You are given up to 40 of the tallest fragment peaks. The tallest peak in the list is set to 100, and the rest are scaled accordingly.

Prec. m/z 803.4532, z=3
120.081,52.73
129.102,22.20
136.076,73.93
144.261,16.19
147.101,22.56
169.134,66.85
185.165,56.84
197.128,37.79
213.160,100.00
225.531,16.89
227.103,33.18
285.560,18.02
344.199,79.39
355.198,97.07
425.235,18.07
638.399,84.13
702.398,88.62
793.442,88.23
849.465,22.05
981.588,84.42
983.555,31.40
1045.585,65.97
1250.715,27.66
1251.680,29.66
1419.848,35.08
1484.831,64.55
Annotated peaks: 213.160 b2; 355.198 int. PEK; 702.398 y6; 981.588 y9-CH4SO; 638.399 y6-CH4SO; 344.199 b3; 1045.585 y9; 185.165 a2; 120.081 F immonium; 849.465 y7; 425.235 y7 2+
Sequence: LVMVGAPEKPVELPVFPLLM[Oxidation]GR (fairly high, 90%)
Chemical formula: C112H186N26O28S2
Theoretical neutral mass: 2407.3371 Da
Precursor mass error: +0.3 ppm
Share of listed intensity explained: 56%
Bonds covered: 5 of 21
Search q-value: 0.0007

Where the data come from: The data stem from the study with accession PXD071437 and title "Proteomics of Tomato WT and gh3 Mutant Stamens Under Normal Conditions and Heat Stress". This sample is of Solanum lycopersicum origin. Sample details: strain: Micro-Tom; material: stamens from 10 mm floral buds. For digestion, trypsin was used. Instrument used: Q Exactive.